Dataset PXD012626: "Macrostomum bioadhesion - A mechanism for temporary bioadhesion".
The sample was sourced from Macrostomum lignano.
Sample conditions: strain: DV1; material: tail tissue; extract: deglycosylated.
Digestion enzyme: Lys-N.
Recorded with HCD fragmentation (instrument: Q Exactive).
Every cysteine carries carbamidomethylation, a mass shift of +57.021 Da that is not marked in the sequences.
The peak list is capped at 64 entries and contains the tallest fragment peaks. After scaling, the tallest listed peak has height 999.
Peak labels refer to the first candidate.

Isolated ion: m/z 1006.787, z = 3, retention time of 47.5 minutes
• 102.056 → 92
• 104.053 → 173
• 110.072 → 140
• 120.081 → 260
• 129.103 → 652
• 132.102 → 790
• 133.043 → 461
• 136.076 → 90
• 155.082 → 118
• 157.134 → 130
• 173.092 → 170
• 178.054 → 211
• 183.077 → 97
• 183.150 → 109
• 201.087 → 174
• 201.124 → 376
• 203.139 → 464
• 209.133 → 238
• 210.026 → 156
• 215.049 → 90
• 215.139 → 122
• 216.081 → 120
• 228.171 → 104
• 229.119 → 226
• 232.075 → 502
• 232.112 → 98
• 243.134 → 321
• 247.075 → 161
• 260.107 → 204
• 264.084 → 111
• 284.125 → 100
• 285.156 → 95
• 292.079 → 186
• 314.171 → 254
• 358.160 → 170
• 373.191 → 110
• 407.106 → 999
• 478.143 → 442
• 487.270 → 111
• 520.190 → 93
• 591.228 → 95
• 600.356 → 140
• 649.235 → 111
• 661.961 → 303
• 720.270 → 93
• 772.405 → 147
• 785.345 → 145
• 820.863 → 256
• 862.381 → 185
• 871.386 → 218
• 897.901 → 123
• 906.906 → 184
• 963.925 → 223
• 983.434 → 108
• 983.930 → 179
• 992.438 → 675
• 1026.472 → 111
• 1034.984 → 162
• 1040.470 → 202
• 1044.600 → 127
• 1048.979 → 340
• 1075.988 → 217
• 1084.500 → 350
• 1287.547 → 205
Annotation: 132.102 = y1 | 203.139 = y2 | 228.171 = b2 | 487.270 = b4 | 600.356 = b5 | 772.405 = b7 | 785.345 = b13 2+ | 820.863 = b14 2+ | 871.386 = b15 2+ | 906.906 = b16 2+ | 963.925 = b17 2+ | 992.438 = b18 2+ | 1048.979 = b19 2+ | 1084.500 = b20 2+ | 1287.547 = b23 2+ | 314.171 = y3-H2O | 862.381 = b15-H2O 2+ | 897.901 = b16-H2O 2+ | 983.434 = b18-H2O 2+ | 983.930 = b18-NH3 2+ | 1040.470 = b19-NH3 2+ | 1075.988 = b20-NH3 2+ | 155.082 = int AT-H2O | 173.092 = int AT | 183.077 = int EA-H2O | 201.087 = int EA | 201.124 = int DI-CO | 215.139 = int IE-CO | 229.119 = int DI | 232.075 = int AC | 232.112 = int VC-CO | 243.134 = int IE | 247.075 = int MD | 260.107 = int VC | 264.084 = int CM-CO | 285.156 = int NGL | 292.079 = int CM | 358.160 = int DIE | 373.191 = int CVL | 407.106 = int CMD | 478.143 = int ACMD | 520.190 = int CMDI | 102.056 = E immonium | 104.053 = M immonium | 110.072 = H immonium | 133.043 = C(cam) immonium
Leading candidate: KVCVLGDQQHCDEATANGLACMDIEAL
Posterior probability: 0.99
Modifications: only the fixed ones; Elemental formula: C122H200N36O45S4; Calculated monoisotopic mass: 3017.3351 Da; Cleavages seen: 15 of 26; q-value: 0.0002; Measured neutral mass: 3017.339 Da; Order taken from the database: K1-V2, C3-V4, G6-D7, Q8-E13, C21-D23, I24-E25